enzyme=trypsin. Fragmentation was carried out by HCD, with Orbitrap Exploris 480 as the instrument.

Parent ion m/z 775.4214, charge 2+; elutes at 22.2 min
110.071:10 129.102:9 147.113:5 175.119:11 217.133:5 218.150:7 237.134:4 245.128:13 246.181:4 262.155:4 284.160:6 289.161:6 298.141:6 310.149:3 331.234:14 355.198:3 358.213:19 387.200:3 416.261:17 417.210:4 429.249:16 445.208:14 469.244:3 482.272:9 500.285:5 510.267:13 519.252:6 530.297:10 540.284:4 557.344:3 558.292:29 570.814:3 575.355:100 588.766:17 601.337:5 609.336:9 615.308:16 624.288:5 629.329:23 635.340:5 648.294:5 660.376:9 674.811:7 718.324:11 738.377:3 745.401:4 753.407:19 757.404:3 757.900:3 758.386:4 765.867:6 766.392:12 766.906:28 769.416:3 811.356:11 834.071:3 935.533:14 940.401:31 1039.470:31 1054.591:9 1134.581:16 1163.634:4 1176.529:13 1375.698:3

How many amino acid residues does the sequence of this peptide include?
It contains 12 residues.

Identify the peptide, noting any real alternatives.
  TERLDYLKDQLR | very strong, 99%

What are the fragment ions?
175.119: y(1); 387.200: b(3); 416.261: y(3); 482.272: b(4)-H2O; 500.285: b(4); 615.308: b(5); 660.376: y(10)^2+; 766.906: precursor-NH3^2+; 935.533: y(7); 1134.581: b(9); 1163.634: y(9)

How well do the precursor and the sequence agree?
From the calculated m/z, 775.4203, an error of +1.4 ppm follows.

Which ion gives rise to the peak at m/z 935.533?
Peak m/z 935.533 -> y(7): the last 7 residues (YLKDQLR), charge 1+.

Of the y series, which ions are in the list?
y1, y3, y7, y9 and y10.

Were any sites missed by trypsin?
No cut occurred after R3 and K8, so the count is 2.